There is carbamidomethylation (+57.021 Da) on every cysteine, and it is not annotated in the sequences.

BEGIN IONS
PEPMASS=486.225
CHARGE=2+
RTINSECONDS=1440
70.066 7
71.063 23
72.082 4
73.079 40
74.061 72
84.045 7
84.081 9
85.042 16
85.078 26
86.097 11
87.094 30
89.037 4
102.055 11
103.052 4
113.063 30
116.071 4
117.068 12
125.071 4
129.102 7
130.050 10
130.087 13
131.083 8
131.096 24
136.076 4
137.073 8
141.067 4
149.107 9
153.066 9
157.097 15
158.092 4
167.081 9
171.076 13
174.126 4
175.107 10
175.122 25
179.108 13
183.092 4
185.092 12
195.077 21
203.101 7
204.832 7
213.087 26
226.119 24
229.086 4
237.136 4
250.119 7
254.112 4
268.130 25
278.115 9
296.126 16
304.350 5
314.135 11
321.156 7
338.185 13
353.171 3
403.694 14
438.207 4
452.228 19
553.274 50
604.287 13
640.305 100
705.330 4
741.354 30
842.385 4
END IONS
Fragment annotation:
mz,ion
175.122,y1 +R
338.185,y2 +Y
452.228,y3 +N
553.274,y4 +T
640.305,y5 +S
741.354,y6 +T
130.050,b1 +(ac)-S
158.092,y1-NH3
321.156,y2-NH3
268.130,y4-H2O²⁺
213.087,b2-H2O
314.135,b3-H2O
102.055,a1
203.101,a2
74.061,immonium T
136.076,immonium Y
Candidate: (ac)-STTSTNYR
Match confidence: 99%
Modified residues: acetylation on the N-terminus
Formula: C39H62N12O17
Theoretical neutral mass: 970.4356 Da
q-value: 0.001
Measured neutral mass: 970.435 Da
Residues the ladder does not order: none

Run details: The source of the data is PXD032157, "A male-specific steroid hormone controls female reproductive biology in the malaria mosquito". The biological source of the sample is Anopheles gambiae str. PEST. The study asks which steroid hormones control female post-mating biology in Anopheles gambiae and identifies a male-specific ecdysteroid (3D20E) and its activating phosphatase. For proteomics, 15N-labelled virgin females were mated to unlabelled males, and female atria were collected at 3, 12 and 24 hours post-mating, alongside virgin atria and virgin male accessory glands, to identify male ejaculate proteins. Soluble (supernatant) and insoluble (pellet) fractions were analysed separately. Recorded for this sample: material: female atrium (lower reproductive tract); treatment: mated to unlabelled male; time: 24 hours post-mating; extract: pellet (insoluble fraction). The peptides come from proteins digested with trypsin. Run on Q Exactive HF, fragmented with HCD.